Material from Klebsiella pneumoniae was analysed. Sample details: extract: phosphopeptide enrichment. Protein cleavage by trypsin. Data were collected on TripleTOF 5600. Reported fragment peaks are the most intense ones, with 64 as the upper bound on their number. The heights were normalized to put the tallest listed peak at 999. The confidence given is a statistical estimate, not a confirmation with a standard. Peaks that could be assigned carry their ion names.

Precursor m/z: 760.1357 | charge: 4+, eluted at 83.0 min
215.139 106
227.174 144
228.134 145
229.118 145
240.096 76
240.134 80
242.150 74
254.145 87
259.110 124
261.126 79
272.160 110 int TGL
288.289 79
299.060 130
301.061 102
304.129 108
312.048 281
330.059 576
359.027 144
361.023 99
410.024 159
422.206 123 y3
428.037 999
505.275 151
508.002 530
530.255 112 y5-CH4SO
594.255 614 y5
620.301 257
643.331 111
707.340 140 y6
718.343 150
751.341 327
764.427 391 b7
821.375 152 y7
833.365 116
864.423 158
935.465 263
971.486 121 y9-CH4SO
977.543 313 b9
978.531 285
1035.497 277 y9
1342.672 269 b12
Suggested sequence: VSLIHVDVNYSDLYTGLIDVNLGDM(+15.99)QK
Posterior probability: 90%
Elemental formula: C134H213N33O45S
Calculated mass: 3036.5114 Da
Bonds covered: 8 of 26
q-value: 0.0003
Precursor neutral mass: 3036.514 Da
Order not shown by the fragments: V1-D7, V8-N9, Y10-D12, L13-I18, D19-V20, G23-D24, M25-K27